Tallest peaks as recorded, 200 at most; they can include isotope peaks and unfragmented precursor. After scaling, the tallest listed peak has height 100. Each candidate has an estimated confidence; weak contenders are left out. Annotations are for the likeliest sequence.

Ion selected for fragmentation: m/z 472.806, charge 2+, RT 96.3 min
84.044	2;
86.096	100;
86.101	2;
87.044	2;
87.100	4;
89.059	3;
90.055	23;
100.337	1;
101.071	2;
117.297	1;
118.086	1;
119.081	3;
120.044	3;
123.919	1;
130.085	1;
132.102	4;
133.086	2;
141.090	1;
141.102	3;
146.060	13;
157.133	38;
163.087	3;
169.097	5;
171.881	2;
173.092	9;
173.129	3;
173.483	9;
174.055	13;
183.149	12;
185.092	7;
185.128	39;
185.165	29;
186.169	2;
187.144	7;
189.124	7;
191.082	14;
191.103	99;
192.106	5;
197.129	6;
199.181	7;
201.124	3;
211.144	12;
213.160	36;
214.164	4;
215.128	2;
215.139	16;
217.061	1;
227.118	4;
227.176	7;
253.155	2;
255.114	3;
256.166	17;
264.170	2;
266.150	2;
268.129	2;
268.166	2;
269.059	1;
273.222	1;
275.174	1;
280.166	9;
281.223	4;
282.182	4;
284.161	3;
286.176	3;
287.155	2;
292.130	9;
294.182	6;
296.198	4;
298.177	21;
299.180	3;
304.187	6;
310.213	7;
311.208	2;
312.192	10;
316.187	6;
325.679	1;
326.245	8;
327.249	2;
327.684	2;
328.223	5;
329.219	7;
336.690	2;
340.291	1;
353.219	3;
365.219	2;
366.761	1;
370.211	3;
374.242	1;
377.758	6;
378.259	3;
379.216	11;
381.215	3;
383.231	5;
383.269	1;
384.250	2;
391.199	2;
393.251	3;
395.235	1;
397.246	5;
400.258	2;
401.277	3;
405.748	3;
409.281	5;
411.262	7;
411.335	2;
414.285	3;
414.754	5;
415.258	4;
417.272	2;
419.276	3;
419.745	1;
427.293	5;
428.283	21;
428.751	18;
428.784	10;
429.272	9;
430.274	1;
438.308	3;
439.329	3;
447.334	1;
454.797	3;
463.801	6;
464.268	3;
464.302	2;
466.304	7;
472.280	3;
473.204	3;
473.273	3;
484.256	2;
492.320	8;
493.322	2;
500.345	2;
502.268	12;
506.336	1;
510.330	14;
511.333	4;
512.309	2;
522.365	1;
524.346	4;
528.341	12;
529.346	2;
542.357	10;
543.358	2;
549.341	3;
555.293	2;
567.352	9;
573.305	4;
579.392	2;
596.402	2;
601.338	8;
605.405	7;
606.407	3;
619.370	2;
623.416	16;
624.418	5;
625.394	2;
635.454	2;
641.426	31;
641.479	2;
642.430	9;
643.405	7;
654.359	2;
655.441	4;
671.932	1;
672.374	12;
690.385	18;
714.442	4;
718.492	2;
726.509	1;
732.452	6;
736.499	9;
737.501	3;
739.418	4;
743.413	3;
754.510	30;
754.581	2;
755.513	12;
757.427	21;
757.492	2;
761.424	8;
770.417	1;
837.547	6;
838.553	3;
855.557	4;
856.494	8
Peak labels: 90.055 y1 +A | 191.103 y2 +T | 304.187 y3 +I | 417.272 y4 +L | 619.370 y6 +TT | 732.452 y7 +I | 213.160 b2 +VL | 326.245 b3 +I | 427.293 b4 +T | 528.341 b5 +T | 641.426 b6 +L | 754.510 b7 +I | 855.557 b8 +T | 173.092 y2-H2O | 286.176 y3-H2O | 714.442 y7-H2O | 409.281 b4-H2O | 510.330 b5-H2O | 623.416 b6-H2O | 736.499 b7-H2O | 837.547 b8-H2O | 185.165 a2 | 500.345 a5 | 726.509 a7 | 463.801 p-H2O 2+ | 187.144 int. IT-CO | 197.129 int. IT-H2O | 199.181 int. LI-CO | 215.139 int. IT | 227.176 int. LI | 298.177 int. ITT-H2O | 310.213 int. LIT-H2O | 316.187 int. ITT | 328.223 int. LIT | 429.272 int. LITT | 86.096 imm(L/I) | 87.100 imm(L/I) isotope | 186.169 a2 isotope | 192.106 y2 isotope | 214.164 b2 isotope | 299.180 int. ITT-H2O isotope | 327.249 b3 isotope | 430.274 int. LITT isotope | 464.302 p-H2O 2+ isotope | 511.333 b5-H2O isotope | 529.346 b5 isotope | 624.418 b6-H2O isotope | 642.430 b6 isotope | 737.501 b7-H2O isotope | 755.513 b7 isotope | 838.553 b8-H2O isotope
Peptide: VLITTLITA (confidence 99%)
PTMs: none
Formula: C44H81N9O13
Intensity explained: 48%
Taxon: Homo sapiens
Neutral mass: 943.597 Da
Order taken from the database: V1-L2

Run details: The sample is from Homo sapiens. Prep note: protease digestion skipped. The spectra come from Orbitrap Fusion, and fragmentation was by HCD.